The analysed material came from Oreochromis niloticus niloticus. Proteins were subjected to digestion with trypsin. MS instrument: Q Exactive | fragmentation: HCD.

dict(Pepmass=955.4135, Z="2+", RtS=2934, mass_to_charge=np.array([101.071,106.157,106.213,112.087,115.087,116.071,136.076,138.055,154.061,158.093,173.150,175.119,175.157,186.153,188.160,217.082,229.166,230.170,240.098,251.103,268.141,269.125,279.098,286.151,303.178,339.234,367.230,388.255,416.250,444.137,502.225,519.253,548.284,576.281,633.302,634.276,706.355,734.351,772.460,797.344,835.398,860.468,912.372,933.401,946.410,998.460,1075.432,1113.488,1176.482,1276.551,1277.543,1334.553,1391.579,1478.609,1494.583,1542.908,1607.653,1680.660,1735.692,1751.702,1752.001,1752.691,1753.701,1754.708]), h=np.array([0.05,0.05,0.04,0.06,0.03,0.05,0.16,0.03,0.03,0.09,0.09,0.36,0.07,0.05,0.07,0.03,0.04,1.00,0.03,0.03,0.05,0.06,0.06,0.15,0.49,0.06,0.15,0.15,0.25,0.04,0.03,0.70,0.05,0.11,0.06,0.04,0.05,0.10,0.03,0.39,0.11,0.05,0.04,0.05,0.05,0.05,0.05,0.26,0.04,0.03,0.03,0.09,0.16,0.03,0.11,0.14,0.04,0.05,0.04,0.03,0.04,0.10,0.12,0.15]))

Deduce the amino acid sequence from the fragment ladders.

For the precursor at m/z 955.4135 in charge state 2+, the neutral mass is 1908.812 Da.

In the y series, reading runs from the C-terminus and begins at water plus a proton (19.018):
y1 175.119: +156.101 = R
y2 303.178: +128.059 = Q
y4 519.253: +216.075 = a gap (could be D + T, or E + S, in either order)
y5 634.276: +115.023 = D
y6 797.344: +163.068 = Y
y7 912.372: +115.028 = D
y8 1075.432: +163.060 = Y
y9 1176.482: +101.050 = T
y11 1334.553: +158.071 = a gap (could be A + S, or G + T, in either order)
y12 1494.583: +160.030 = C(+57.02)
MH+ - last y ion: 415.24 = W with the terminal +229.16

b ions read from the N-terminal end; the starting point is a proton (1.007):
b1 416.250: +415.243 = W with the terminal +229.16
b2 576.281: +160.031 = C(+57.02)
b3 633.302: +57.021 = G
b4 734.351: +101.049 = T
b5 835.398: +101.047 = T
b6 998.460: +163.062 = Y
b7 1113.488: +115.028 = D
b8 1276.551: +163.063 = Y
b9 1391.579: +115.028 = D
b10 1478.609: +87.030 = S
b11 1607.653: +129.044 = E
The last b ion falls 284.16 short of MH+ minus water, which corresponds to a gap (could be Q + R, in either order)

So the match is [TMT6plex]-WC[Carbamidomethyl]GTTYDYDSEQR, and its mass works out to 1908.815 Da.

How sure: confident, 99%
Marked peaks: 175.119 y1 +R | 303.178 y2 +Q | 519.253 y4 +SE | 634.276 y5 +D | 797.344 y6 +Y | 912.372 y7 +D | 1075.432 y8 +Y | 1176.482 y9 +T | 1334.553 y11 +GT | 1494.583 y12 +C[Carbamidomethyl] | 416.250 b1 +[TMT6plex]-W | 576.281 b2 +C[Carbamidomethyl] | 633.302 b3 +G | 734.351 b4 +T | 835.398 b5 +T | 998.460 b6 +Y | 1113.488 b7 +D | 1276.551 b8 +Y | 1391.579 b9 +D | 1478.609 b10 +S | 1607.653 b11 +E | 158.093 y1-NH3 | 286.151 y2-NH3 | 502.225 y4-NH3 | 388.255 a1 | 548.284 a2 | 706.355 a4 | 946.410 precursor-H2O++ | 217.082 int(SE) | 251.103 int(YD-CO) | 279.098 int(YD) | 101.071 Q immonium | 112.087 R-NH3 immonium | 136.076 Y immonium | 230.170 cleaved tag